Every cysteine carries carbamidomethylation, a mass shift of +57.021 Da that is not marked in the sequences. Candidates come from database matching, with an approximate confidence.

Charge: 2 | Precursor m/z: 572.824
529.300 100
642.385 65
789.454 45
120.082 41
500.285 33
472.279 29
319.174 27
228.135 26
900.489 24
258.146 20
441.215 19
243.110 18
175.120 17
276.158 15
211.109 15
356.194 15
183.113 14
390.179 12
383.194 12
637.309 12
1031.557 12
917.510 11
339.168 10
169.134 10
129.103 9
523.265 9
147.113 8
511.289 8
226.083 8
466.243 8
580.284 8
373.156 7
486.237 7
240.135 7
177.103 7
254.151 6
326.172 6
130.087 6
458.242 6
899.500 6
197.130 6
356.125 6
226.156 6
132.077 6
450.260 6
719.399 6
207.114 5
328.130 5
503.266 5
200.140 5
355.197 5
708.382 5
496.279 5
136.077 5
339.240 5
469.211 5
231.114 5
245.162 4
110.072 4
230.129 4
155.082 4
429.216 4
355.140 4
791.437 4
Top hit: INQFLGPVEK
ID confidence: 99%
PTMs: none; Formula: C53H85N13O15; Bond coverage: 8 of 9; Protein match: Complex I assembly factor ACAD9, mitochondrial (ACAD9, Q9H845); Location: 67-76; Taxon: Homo sapiens
Fragment ions:
529.300 100 <y5>
642.385 65 <y6>
789.454 45 <y7>
120.082 41 <imm F>
500.285 33 <unknown>
472.279 29 <y4>
319.174 27 <unknown>
228.135 26 <b2>
900.489 24 <y8-NH3>
258.146 20 <y2-H2O>
441.215 19 <unknown>
243.110 18 <NQ internal>
175.120 17 <unknown>
276.158 15 <y2>
211.109 15 <b2-NH3>
356.194 15 <b3>
183.113 14 <unknown>
390.179 12 <NQF internal>
383.194 12 <GPVE internal>
637.309 12 <unknown>
1031.557 12 <y9>
917.510 11 <y8>
339.168 10 <b3-NH3>
169.134 10 <PV-CO internal>
129.103 9 <y1-H2O>
523.265 9 <unknown>
147.113 8 <y1>
511.289 8 <y5-H2O>
226.083 8 <unknown>
466.243 8 <unknown>
580.284 8 <unknown>
373.156 7 <unknown>
486.237 7 <b4-NH3>
240.135 7 <unknown>
177.103 7 <unknown>
254.151 6 <GPV internal>
326.172 6 <PVE internal>
130.087 6 <y1-NH3>
458.242 6 <unknown>
899.500 6 <y8-H2O>
197.130 6 <PV internal>
356.125 6 <unknown>
226.156 6 <unknown>
132.077 6 <unknown>
450.260 6 <unknown>
719.399 6 <unknown>
207.114 5 <unknown>
328.130 5 <unknown>
503.266 5 <b4>
200.140 5 <a2>
355.197 5 <unknown>
708.382 5 <unknown>
496.279 5 <unknown>
136.077 5 <unknown>
339.240 5 <unknown>
469.211 5 <unknown>
231.114 5 <unknown>
245.162 4 <unknown>
110.072 4 <unknown>
230.129 4 <unknown>
155.082 4 <GP internal>
429.216 4 <unknown>
355.140 4 <unknown>
791.437 4 <unknown>

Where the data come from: Origin (species): Homo sapiens. Note that fragmentation was by HCD.